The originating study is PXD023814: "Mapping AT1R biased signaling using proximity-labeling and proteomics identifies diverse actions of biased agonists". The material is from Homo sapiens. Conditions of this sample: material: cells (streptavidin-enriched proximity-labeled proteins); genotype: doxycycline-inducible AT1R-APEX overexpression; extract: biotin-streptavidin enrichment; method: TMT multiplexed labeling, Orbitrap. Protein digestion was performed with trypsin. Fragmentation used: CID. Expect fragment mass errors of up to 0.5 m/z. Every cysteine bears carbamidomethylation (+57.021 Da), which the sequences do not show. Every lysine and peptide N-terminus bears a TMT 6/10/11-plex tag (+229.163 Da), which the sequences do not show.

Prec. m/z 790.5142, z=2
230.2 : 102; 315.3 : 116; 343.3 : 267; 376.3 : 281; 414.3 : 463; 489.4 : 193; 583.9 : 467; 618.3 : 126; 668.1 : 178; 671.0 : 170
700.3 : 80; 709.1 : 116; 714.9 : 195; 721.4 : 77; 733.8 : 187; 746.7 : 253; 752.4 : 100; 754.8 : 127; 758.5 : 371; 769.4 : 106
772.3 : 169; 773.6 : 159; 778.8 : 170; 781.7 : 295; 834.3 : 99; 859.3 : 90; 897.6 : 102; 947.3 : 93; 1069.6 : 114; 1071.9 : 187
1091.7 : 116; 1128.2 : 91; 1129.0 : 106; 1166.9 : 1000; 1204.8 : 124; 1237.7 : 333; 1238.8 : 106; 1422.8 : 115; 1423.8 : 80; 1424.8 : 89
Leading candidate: IAPPLLQELK
ID confidence: 99%
PTMs: only the fixed ones | Molecular formula: C69[13C]8H132N14[15N]2O18 | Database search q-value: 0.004 | Peptide ends: one end was not made by the enzyme
Assignments: y1 at 376.3 | y2 at 489.4 | y3 at 618.3 | y4 at 746.7 | y5 at 859.3 | y7 at 1069.6 | y8 at 1166.9 | y8²⁺ at 583.9 | y9 at 1237.7 | b1 at 343.3 | b2 at 414.3 | b5 at 721.4 | b8 at 1091.7 | b9 at 1204.8 | a1 at 315.3 | precursor-H2O²⁺ at 781.7 | y9+i at 1238.8